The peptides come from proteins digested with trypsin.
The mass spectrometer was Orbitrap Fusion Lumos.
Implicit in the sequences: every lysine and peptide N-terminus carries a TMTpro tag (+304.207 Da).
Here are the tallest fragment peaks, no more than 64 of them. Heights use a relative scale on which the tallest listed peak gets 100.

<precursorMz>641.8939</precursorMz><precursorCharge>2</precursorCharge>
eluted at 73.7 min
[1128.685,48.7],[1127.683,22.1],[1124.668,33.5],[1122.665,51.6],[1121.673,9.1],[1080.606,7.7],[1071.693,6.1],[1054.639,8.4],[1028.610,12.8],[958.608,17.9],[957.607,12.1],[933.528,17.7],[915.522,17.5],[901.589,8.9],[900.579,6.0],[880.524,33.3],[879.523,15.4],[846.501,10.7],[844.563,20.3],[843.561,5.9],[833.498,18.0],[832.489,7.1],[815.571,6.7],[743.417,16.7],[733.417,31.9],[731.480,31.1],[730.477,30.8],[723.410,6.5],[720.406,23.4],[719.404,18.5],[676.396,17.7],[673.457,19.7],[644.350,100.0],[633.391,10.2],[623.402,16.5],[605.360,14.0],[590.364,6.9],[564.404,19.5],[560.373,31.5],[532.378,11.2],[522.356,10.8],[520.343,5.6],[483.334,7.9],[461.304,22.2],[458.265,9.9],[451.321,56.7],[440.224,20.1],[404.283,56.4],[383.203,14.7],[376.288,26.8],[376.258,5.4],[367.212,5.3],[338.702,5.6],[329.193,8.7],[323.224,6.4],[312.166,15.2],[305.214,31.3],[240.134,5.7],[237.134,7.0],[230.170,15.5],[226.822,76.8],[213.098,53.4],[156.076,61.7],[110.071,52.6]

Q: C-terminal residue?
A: H, that is, histidine.

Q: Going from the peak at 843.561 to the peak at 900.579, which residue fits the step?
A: Gap: 57.018 | Match: glycine (G) | Residue mass: 57.021

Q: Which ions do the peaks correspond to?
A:
  156.076 y1 +H
  213.098 y2 +G
  383.203 y4 +GL
  440.224 y5 +G
  723.410 y8 +IGI
  404.283 b1 +V
  461.304 b2 +G
  560.373 b3 +V
  673.457 b4 +I
  730.477 b5 +G
  843.561 b6 +I
  900.579 b7 +G
  957.607 b8 +G
  376.288 a1
  532.378 a3
  815.571 a6
  110.071 immonium H
  305.214 tag ion

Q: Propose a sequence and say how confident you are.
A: VGVIGIGGLGH [confident, 99%]

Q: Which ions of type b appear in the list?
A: b1, b2, b3, b4, b5, b6, b7 and b8.

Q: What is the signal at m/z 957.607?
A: You are looking at b8 at m/z 957.607, which corresponds to the first 8 residues (VGVIGIGG), charge 1+.

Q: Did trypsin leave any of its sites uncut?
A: No.